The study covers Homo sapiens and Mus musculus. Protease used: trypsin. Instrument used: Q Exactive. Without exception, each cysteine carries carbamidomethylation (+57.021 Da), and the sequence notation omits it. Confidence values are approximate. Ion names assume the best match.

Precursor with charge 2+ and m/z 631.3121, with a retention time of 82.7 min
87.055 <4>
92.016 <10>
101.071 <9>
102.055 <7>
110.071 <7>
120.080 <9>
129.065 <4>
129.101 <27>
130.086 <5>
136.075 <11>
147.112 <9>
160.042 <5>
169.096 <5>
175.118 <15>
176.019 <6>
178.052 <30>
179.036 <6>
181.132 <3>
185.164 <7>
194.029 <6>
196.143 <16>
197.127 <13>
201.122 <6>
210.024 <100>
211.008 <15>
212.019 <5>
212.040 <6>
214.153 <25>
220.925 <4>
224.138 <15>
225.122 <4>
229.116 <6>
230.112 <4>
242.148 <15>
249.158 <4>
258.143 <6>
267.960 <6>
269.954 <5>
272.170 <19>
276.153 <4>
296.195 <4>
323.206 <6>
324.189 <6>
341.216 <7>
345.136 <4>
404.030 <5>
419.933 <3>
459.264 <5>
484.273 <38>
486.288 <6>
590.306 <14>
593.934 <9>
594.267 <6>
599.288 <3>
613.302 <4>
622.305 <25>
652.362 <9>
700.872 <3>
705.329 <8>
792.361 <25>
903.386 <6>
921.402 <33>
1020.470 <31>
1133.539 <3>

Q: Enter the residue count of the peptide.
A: 11 residues long.

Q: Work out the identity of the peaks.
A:
175.118: y1 +R
459.264: y4 +NGL
590.306: y5 +M
705.329: y6 +D
792.361: y7 +S
921.402: y8 +E
1020.470: y9 +V
242.148: b2 +QL
341.216: b3 +V
903.386: y8-H2O
224.138: b2-H2O
225.122: b2-NH3
323.206: b3-H2O
324.189: b3-NH3
101.071: a1
214.153: a2
622.305: precursor-H2O 2+
87.055: immonium N
102.055: immonium E

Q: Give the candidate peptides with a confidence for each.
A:
- QLVESDMNGLR	very strong

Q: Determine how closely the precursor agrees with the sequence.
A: Theoretical m/z 631.3139; mass error -2.8 ppm.

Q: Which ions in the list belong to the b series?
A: b2 and b3.

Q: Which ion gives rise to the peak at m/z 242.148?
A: That peak, m/z 242.148, is b2: the first 2 residues (QL), charge 1+.